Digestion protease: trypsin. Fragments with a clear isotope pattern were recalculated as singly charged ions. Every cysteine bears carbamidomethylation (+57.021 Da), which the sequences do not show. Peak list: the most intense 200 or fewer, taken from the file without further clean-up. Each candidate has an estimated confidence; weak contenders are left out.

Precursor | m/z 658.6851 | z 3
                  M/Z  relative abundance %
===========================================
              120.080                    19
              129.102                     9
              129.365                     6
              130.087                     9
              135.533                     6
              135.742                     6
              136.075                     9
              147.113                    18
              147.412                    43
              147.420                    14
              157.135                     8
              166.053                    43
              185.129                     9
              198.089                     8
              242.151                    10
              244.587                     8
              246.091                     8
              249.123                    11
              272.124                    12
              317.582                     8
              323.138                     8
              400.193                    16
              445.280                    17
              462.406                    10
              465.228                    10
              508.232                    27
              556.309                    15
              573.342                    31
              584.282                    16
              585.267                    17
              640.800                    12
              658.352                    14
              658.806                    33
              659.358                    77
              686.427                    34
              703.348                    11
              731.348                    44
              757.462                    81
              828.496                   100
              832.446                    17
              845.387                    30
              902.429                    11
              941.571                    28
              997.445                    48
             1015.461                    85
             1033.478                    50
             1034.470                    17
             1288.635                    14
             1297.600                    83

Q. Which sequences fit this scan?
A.
1. RENPSFNTSLAAIQAQVK 0.99

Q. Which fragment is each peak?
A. 120.080 (F immonium), 129.102 (y1-H2O), 130.087 (y1-NH3), 147.113 (y1), 157.135 (internal-LA-CO), 185.129 (internal-LA), 242.151 (internal-IQ), 249.123 (b4^2+), 400.193 (b3), 445.280 (y4), 508.232 (b9-H2O^2+), 556.309 (y5-NH3), 573.342 (y5), 584.282 (b5), 686.427 (y6), 731.348 (b6), 757.462 (y7), 828.496 (y8), 845.387 (b7), 941.571 (y9), 1015.461 (b9-H2O), 1033.478 (b9), 1288.635 (b12)

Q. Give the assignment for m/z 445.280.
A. m/z 445.280 is assigned as y4, that is, the last 4 residues (AQVK), charge 1+.